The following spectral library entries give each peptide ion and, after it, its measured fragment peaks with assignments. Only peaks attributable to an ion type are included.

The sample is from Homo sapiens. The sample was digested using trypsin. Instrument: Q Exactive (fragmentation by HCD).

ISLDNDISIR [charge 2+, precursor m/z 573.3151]
(158.094;14) y1-NH3
(173.129;1000) a2
(175.120;81) y1
(183.114;30) b2-H2O
(201.124;424) b2
(229.119;48) internal-LD
(314.210;18) b3
(316.151;29) internal-SLD
(603.349;46) y5
(699.381;17) y6-H2O
(717.392;128) y6
(832.419;157) y7
(927.494;75) y8-H2O
(945.502;164) y8
Estimated probability: 98%

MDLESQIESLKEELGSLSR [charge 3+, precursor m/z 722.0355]
(175.120;79) y1
(201.124;205) internal-SL
(215.140;135) internal-LE-CO
(216.099;281) internal-SQ
(219.081;305) a2
(229.119;130) internal-DL
(243.135;267) internal-LE
(247.075;1000) b2
(262.152;65) y2
(312.156;77) internal-LES-H2O
(327.131;114) internal-ESQ-H2O
(329.183;101) internal-SQI
(330.165;91) internal-LES
(345.141;85) internal-ESQ
(358.162;117) internal-DLE
(360.160;292) b3
(375.237;49) y3
(461.210;41) a4
(462.270;101) y4
(489.204;84) b4
(509.782;127) y9++
(519.290;443) y5
(609.840;139) y11++
(632.374;331) y6
(665.352;61) y12-H2O++
(665.856;74) y12-H2O++ isotope
(674.362;177) y12++
(730.903;246) y13++
(761.417;292) y7
(785.928;60) y14-H2O++
(786.423;136) y14-NH3++
(794.933;116) y14++
(829.441;98) y15-H2O++
(838.449;755) y15++
(890.460;558) y8
(893.966;141) y16-H2O++
(894.466;174) y16-H2O++ isotope
(902.970;439) y16++
(951.004;50) y17-NH3++
(959.512;376) y17++
(1008.030;42) y18-H2O++
(1008.520;106) y18-NH3++
(1017.027;345) y18++
(1018.551;547) y9
(1131.643;151) y10
(1218.672;352) y11
(1329.706;62) y12-H2O
(1347.717;364) y12
(1460.802;160) y13
Estimated probability: 99%

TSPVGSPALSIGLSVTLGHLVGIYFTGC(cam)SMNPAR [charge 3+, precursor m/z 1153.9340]
(175.119;166) y1
(254.151;372) internal-PVG
(268.129;261) b3-H2O
(341.184;563) internal-SPVG
(343.209;99) y3
(357.214;95) internal-GLSV
(369.214;91) internal-SPAL
(511.250;336) b6-H2O
(529.265;101) b6
(892.378;205) y8
(993.430;197) y9
(1140.493;325) y10
(1225.638;326) y23++
(1282.177;170) y24++
(1303.568;522) y11
(1325.694;445) y25++
(1416.645;245) y12
(1466.284;668) y28++
(1473.669;1000) y13
(1509.804;158) y29++
(1538.298;265) y30++
(1538.794;819) y30++ isotope
(1572.740;310) y14
(1573.751;388) y14 isotope
(1685.822;281) y15
(1822.878;152) y16
(1879.914;377) y17
(1992.987;101) y18
(2094.022;257) y19
Estimated probability: 99%